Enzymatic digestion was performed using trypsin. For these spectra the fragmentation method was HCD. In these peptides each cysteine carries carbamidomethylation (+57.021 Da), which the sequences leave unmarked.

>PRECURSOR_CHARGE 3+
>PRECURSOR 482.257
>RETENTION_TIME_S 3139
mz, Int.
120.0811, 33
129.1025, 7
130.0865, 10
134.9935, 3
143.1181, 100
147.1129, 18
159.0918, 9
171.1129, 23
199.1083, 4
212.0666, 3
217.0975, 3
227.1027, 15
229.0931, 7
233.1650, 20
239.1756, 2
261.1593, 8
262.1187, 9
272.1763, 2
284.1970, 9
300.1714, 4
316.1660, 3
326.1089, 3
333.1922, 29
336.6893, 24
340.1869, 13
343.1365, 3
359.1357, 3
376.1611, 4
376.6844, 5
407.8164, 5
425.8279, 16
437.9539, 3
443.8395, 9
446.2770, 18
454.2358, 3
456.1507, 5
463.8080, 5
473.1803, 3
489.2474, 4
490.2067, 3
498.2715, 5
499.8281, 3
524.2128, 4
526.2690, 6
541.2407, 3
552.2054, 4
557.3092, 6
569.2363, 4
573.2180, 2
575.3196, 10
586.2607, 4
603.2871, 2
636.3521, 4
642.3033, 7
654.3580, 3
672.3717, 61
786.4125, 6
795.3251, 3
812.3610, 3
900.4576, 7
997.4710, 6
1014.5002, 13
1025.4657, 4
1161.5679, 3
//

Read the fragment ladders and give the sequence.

The precursor, m/z 482.257 with charge state 3+, has neutral mass 1443.749 Da.

With water plus a proton (19.018) as the starting point, the y ladder from the C-terminus reads:
y1 147.1129: +128.0951 = K
y2 333.1922: +186.0793 = W
y3 446.2770: +113.0848 = L/I
y4 575.3196: +129.0426 = E
y5 672.3717: +97.0521 = P
y6 786.4125: +114.0408 = N
y7 900.4576: +114.0451 = N
y8 1014.5002: +114.0426 = N
y9 1161.5679: +147.0677 = F
Final y -> MH+: 283.19 = an unread stretch

b ladder from the N-terminus, baseline proton = 1.007:
b2 171.1129: +170.1056 = a gap that may be A + V, or G + L/I (this step gives no order)
b3 284.1970: +113.0841 = L/I

What the steps support is <170.1056>LFNNNPELWK; they leave the rest open. L stands for leucine or isoleucine, which have the same mass.

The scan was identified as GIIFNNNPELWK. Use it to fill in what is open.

Gap 170.1056 -> GI (170.106)
Total: 1443.751 Da calculated, 1443.749 Da from the precursor.

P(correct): 0.99
Assigned peaks: y(1) 147.1129, y(2) 333.1922, y(3) 446.2770, y(4) 575.3196, y(5) 672.3717, y(5)^2 336.6893, y(6) 786.4125, y(7) 900.4576, y(8) 1014.5002, y(9) 1161.5679, b(2) 171.1129, b(3) 284.1970, y(1)-H2O 129.1025, y(1)-NH3 130.0865, y(2)-NH3 316.1660, y(4)-H2O 557.3092, y(5)-H2O 654.3580, y(8)-NH3 997.4710, a(2) 143.1181, int(PE-CO) 199.1083, int(PE) 227.1027, int(NN) 229.0931, int(IF-CO) 233.1650, int(IF) 261.1593, int(FN) 262.1187, int(LW-CO) 272.1763, int(LW) 300.1714, int(PEL) 340.1869, int(NNN) 343.1365, int(FNN) 376.1611, int(IFNN) 489.2474, int(FNNN) 490.2067, int(PELW) 526.2690, F immonium 120.0811, W immonium 159.0918